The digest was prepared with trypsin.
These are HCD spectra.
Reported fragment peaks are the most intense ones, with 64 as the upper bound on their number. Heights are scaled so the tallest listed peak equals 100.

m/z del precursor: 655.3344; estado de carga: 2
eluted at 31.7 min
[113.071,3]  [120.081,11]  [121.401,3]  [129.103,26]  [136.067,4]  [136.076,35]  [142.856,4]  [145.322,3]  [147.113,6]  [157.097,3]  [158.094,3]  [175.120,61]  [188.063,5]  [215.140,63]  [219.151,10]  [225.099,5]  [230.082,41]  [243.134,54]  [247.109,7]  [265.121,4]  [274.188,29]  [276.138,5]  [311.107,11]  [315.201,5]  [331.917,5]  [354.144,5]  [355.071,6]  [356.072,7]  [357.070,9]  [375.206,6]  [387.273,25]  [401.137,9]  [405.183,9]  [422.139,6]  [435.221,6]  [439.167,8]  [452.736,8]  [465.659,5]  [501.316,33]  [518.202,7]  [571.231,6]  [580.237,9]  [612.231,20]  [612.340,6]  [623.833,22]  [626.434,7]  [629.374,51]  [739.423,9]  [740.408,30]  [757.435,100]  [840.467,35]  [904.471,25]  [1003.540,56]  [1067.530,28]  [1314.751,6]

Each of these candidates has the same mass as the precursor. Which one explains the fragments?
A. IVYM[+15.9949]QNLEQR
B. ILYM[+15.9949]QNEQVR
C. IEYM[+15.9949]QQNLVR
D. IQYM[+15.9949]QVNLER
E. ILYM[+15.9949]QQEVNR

C, i.e. IEYM[+15.9949]QQNLVR. The b and y ion matches total 1 for A, 2 for B, 10 for C, 1 for D and 1 for E.

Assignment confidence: near certain, 99%
Labelled peaks: {"757.435": "y6", "215.140": "a2", "175.120": "y1", "1003.540": "y8-CH4SO", "243.134": "b2", "629.374": "y5", "840.467": "y7-CH4SO", "136.076": "Y immonium", "501.316": "y4", "740.408": "y6-NH3", "274.188": "y2", "1067.530": "y8", "387.273": "y3", "904.471": "y7", "311.107": "int YM[+15.9949]", "452.736": "y7²⁺", "439.167": "int YM[+15.9949]Q", "518.202": "int M[+15.9949]QQN", "158.094": "y1-NH3"}